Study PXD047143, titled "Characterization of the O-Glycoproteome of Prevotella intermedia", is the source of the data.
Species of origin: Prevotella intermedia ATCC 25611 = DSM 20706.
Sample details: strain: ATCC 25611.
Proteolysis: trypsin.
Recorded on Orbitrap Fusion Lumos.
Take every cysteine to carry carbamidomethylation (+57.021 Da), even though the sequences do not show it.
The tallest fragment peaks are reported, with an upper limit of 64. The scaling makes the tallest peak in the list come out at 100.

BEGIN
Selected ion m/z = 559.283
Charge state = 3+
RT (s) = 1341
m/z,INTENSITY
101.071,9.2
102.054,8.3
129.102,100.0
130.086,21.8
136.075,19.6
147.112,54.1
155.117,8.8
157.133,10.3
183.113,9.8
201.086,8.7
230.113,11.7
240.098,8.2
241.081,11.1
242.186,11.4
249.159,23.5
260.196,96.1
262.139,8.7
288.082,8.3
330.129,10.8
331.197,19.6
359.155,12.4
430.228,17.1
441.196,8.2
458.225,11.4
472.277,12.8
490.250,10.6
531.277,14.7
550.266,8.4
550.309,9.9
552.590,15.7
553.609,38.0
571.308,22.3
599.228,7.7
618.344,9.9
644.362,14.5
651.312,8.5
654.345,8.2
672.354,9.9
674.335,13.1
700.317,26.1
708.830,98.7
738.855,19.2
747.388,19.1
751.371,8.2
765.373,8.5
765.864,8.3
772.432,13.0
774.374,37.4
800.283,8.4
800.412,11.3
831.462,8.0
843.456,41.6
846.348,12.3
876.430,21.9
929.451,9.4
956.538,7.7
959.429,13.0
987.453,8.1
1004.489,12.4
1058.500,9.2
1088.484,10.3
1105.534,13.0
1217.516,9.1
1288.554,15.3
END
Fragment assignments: {"101.071": "Q immonium", "102.054": "E immonium", "129.102": "y1-H2O", "130.086": "y1-NH3", "147.112": "y1", "183.113": "b2-NH3", "201.086": "AE internal", "230.113": "TQ internal", "242.186": "y2-H2O", "260.196": "y2", "330.129": "AEE internal", "359.155": "TQE internal", "430.228": "a4", "441.196": "b4-NH3", "458.225": "b4", "490.250": "y4", "553.609": "p-NH3+++", "571.308": "b5", "618.344": "y5", "644.362": "a6", "651.312": "b11++", "654.345": "b6-H2O", "672.354": "b6", "674.335": "y11++", "700.317": "b12-NH3++", "708.830": "b12++", "738.855": "y12++", "747.388": "y6", "765.373": "b13++", "765.864": "y13-NH3++", "774.374": "y13++", "800.412": "b7", "876.430": "y7", "929.451": "b8", "987.453": "y8-NH3", "1004.489": "y8", "1058.500": "b9", "1105.534": "y9"}
Interpretation: KAEEITQEEKDDLK
Conf.: confident
Modified residues: none; Calculated monoisotopic mass: 1674.8312 Da; Explained intensity: 71%; Backbone bonds with an ion: 13 of 13; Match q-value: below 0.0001; Precursor neutral mass: 1674.827 Da; Stretches of unproven order: none